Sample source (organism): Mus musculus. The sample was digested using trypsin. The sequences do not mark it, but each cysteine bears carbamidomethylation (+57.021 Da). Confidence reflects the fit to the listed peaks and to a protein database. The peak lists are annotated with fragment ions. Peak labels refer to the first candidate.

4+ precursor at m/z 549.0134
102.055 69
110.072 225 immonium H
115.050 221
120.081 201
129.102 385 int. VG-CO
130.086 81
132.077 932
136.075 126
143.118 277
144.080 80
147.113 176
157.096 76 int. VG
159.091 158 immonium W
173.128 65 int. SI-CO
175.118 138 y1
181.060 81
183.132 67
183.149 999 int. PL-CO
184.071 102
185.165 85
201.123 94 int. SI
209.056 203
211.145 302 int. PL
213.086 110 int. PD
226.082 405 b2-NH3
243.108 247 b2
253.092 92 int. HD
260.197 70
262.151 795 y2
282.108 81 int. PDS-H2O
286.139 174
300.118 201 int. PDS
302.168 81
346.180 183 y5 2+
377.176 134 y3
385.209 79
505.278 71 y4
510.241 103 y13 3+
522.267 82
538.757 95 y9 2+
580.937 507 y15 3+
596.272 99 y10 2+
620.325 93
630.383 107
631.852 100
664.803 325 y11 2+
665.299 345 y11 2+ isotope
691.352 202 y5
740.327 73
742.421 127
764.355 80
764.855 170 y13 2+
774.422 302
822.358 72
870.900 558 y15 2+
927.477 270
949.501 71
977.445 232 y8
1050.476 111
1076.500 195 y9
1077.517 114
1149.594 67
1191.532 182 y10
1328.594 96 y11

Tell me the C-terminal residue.
R (arginine).

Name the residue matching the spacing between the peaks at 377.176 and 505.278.
That is a gap of 128.102, so it matches lysine (K) (residue mass 128.095).

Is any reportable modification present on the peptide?
No, none to report.

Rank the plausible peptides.
NQPLPDSIHDVGNDWKDSR, probability 0.99

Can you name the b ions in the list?
b2.

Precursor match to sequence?
Theory gives m/z 549.0134; the error is then -0.1 ppm.

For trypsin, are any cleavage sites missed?
The count is 1, after K16.

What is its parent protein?
Predicted gene, EG434674 (Slc22a28, B2RT89), residues 520 to 538.